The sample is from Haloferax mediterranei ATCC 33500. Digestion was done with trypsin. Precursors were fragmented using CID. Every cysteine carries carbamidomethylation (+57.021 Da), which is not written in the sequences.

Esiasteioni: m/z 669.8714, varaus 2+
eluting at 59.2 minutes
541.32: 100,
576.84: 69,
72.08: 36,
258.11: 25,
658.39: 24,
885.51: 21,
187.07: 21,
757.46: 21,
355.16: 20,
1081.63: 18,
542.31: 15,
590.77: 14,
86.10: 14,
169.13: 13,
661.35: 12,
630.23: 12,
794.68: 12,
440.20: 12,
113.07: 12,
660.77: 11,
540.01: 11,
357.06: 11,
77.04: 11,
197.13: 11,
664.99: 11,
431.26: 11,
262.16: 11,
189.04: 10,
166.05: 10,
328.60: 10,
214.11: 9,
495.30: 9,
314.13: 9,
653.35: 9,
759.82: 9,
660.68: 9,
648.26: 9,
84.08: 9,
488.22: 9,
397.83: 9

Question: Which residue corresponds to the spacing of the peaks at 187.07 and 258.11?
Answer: It works out to 71.04, which fits alanine (A) (residue mass 71.04).

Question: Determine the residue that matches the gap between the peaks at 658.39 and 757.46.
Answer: Observed 99.07, residue mass 99.07, matched to valine (V).

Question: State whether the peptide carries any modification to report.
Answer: No reportable modification.

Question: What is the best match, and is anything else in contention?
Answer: ADAPVQVNIGLGGK, probability 0.99

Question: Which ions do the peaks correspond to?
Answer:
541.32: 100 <y11^2>,
576.84: 69 <y12^2>,
72.08: 36 <Imm-V>,
258.11: 25 <b3>,
658.39: 24 <y7>,
885.51: 21 <y9>,
187.07: 21 <b2>,
757.46: 21 <y8>,
355.16: 20 <b4>,
1081.63: 18 <y11>,
542.31: 15 <none>,
590.77: 14 <none>,
86.10: 14 <Imm-L/I>,
169.13: 13 <internal PV-CO>,
661.35: 12 <p-NH3^2>,
630.23: 12 <none>,
794.68: 12 <none>,
440.20: 12 <none>,
113.07: 12 <none>,
660.77: 11 <none>,
540.01: 11 <none>,
357.06: 11 <none>,
77.04: 11 <none>,
197.13: 11 <internal PV>,
664.99: 11 <none>,
431.26: 11 <y5>,
262.16: 11 <none>,
189.04: 10 <none>,
166.05: 10 <none>,
328.60: 10 <none>,
214.11: 9 <none>,
495.30: 9 <none>,
314.13: 9 <none>,
653.35: 9 <none>,
759.82: 9 <none>,
660.68: 9 <none>,
648.26: 9 <none>,
84.08: 9 <Imm-K-NH3>,
488.22: 9 <none>,
397.83: 9 <none>

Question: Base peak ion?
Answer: m/z 541.32, ion y11^2, the last 11 residues (PVQVNIGLGGK), charge 2+.